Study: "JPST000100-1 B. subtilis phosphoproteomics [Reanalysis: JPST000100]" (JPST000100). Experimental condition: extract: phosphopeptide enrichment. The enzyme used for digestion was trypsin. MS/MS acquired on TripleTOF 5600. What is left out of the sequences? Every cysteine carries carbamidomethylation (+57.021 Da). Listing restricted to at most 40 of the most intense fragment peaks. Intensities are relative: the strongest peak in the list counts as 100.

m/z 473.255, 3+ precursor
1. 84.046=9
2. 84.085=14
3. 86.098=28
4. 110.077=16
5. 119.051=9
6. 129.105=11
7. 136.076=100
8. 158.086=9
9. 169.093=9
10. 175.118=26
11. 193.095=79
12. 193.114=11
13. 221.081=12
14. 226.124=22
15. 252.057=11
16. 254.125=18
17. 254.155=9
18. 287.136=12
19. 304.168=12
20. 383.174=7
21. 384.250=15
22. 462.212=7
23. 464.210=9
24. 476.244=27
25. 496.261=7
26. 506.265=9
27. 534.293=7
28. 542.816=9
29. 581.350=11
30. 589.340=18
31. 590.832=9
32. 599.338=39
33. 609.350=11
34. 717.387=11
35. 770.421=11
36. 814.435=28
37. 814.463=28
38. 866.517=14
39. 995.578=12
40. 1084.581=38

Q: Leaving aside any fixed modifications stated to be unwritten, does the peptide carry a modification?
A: No, none to report.

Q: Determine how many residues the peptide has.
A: The peptide has 12 residues.

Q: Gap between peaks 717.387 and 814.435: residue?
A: Delta = 97.048; match: proline (P) (residue mass 97.053).

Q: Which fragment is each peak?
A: y1 (175.118), y4 (476.244), y6 (717.387), y7 (814.435), y9 (1084.581), y10(2+) (599.338), y2-NH3 (287.136), y10-NH3(2+) (590.832), a2 (193.095), internal-NRPQ (496.261), imm L/I (86.098), imm Y (136.076)

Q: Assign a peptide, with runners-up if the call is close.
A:
  GYLNRPQLTAER - 0.99

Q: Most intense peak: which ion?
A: m/z 136.076, ion imm Y, the immonium ion of tyrosine.

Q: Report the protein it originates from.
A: Surfactin synthase subunit 2 (srfAB, Q04747), residues 1853 to 1864.

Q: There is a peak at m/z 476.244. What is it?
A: Assignment for m/z 476.244: y4, i.e. the last 4 residues (TAER), charge 1+.

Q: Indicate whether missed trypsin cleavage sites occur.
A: No site was missed.